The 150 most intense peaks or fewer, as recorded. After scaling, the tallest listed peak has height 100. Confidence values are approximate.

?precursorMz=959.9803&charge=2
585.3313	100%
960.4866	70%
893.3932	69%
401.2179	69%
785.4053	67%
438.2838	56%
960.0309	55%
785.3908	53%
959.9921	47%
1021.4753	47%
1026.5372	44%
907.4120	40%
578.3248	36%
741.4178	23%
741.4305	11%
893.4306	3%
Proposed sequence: [+57.0215]-VVSLEAELQDISSQESK (low)
Explained peaks:
mz,ion
585.3313,b(5)
960.4866,parent(2+) iso1
785.4053,b(7)
959.9921,parent(2+)
1021.4753,y(9)
1026.5372,b(9)
893.4306,y(8)

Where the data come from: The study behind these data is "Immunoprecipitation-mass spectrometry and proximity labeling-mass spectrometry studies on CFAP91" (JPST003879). Species: Mus musculus. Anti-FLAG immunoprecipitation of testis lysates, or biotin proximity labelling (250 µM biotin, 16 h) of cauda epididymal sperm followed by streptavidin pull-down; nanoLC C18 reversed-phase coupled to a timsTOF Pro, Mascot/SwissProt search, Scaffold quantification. Experimental condition: method: nanoLC-MS/MS, timsTOF Pro. Protease for the digest: trypsin.